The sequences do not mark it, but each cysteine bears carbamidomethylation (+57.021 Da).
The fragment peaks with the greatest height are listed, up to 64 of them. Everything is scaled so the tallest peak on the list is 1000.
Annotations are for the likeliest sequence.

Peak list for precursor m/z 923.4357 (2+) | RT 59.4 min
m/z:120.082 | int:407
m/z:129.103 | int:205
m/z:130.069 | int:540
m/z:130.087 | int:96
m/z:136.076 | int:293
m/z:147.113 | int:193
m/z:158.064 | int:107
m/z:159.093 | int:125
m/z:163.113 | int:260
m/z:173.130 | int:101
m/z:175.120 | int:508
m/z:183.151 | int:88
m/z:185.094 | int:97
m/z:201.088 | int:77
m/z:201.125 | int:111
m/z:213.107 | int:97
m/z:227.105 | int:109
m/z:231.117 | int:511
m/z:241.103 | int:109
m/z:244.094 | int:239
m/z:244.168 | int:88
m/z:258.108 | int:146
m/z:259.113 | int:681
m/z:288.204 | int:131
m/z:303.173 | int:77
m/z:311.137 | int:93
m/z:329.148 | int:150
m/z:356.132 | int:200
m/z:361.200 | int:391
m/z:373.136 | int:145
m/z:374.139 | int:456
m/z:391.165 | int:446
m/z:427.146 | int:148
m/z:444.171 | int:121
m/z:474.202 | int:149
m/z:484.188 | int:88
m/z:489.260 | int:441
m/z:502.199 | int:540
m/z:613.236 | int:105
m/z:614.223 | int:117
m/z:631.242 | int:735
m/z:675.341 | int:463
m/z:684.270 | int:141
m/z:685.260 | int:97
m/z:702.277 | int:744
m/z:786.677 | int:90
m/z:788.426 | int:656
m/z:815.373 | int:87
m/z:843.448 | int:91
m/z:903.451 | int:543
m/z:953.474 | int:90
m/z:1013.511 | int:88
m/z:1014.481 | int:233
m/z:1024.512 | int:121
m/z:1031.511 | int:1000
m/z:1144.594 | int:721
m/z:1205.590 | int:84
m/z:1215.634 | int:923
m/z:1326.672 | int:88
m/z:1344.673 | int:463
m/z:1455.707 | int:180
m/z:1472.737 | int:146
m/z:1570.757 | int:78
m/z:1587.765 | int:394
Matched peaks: y1+ +R = 175.120, y2+ +W = 361.200, y3+ +Q = 489.260, y4+ +W = 675.341, y5+ +L = 788.426, y6+ +D = 903.451, y7+ +Q = 1031.511, y8+ +I = 1144.594, y9+ +A = 1215.634, y10+ +E = 1344.673, y11+ +Q = 1472.737, y12+ +D = 1587.765, b1+ +(+26)-M = 158.064, b2+ +T = 259.113, b3+ +D = 374.139, b4+ +Q = 502.199, b5+ +E = 631.242, b6+ +A = 702.277, y7-NH3+ = 1014.481, y10-H2O+ = 1326.672, y11-NH3+ = 1455.707, b2-H2O+ = 241.103, b3-H2O+ = 356.132, b4-H2O+ = 484.188, b5-H2O+ = 613.236, b6-H2O+ = 684.270, b6-NH3+ = 685.260, a1+ = 130.069, a2+ = 231.117, a4+ = 474.202, EA internal = 201.088, DQ internal = 244.094, QE internal = 258.108, QEA-H2O internal = 311.137, QEA internal = 329.148, DQE internal = 373.136, immonium W = 159.093
Candidates, best first:
1. (+26)-MTDQEAIQDLWQWR, 70%

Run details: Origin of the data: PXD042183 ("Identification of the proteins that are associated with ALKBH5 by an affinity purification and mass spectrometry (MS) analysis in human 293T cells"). The sample comes from Homo sapiens. Affinity purification-mass spectrometry to identify proteins interacting with the m6A demethylase ALKBH5. HA-tagged ALKBH5 was expressed in human 293T cells, and nuclear extracts were purified with anti-HA antibody. Recorded for this sample: strain: HEK293T; material: nuclear extract; genotype: overexpression of HA-tagged ALKBH5; treatment: anti-HA affinity purification (bait HA-ALKBH5); medium: DMEM with 10% fetal bovine serum; extract: anti-HA immunoprecipitate, in-gel. Digestion: trypsin. Peptides were fragmented with HCD and the spectra were recorded on Q Exactive.